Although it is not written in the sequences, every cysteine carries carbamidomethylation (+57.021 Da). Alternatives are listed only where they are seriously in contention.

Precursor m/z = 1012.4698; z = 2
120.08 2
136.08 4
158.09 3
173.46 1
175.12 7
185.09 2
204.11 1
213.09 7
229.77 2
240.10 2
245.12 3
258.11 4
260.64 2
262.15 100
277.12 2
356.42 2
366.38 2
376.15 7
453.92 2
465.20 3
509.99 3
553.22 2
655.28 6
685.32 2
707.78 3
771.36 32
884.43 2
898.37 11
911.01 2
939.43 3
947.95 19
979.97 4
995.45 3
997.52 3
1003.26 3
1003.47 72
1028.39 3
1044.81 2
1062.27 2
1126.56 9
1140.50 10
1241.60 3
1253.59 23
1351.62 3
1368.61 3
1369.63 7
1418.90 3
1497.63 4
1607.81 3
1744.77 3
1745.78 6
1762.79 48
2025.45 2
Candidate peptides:
1. EQIREDILEN[+0.9840]QFMDSR (confidence 70%)
2. EQIREDILENQ[+0.9840]FMDSR (confidence 25%)
Precursor neutral mass: 2022.925 Da
Fragment matches (top candidate): F immonium at 120.08; y1-NH3 at 158.09; y1 at 175.12; b2-H2O at 240.10; y2-NH3 at 245.12; b2 at 258.11; y2 at 262.15; y5 at 655.28; b11²⁺ at 685.32; b6 at 771.36; y7 at 898.37; y15-NH3²⁺ at 939.43; y15²⁺ at 947.95; b8 at 997.52; precursor-H2O²⁺ at 1003.47; b9 at 1126.56; y9 at 1140.50; b10 at 1241.60; y10 at 1253.59; y11 at 1368.61; y12 at 1497.63; b14-H2O at 1744.77; b14-NH3 at 1745.78; b14 at 1762.79

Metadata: The sample comes from Homo sapiens. Proteolysis: trypsin. Fragmentation method: HCD.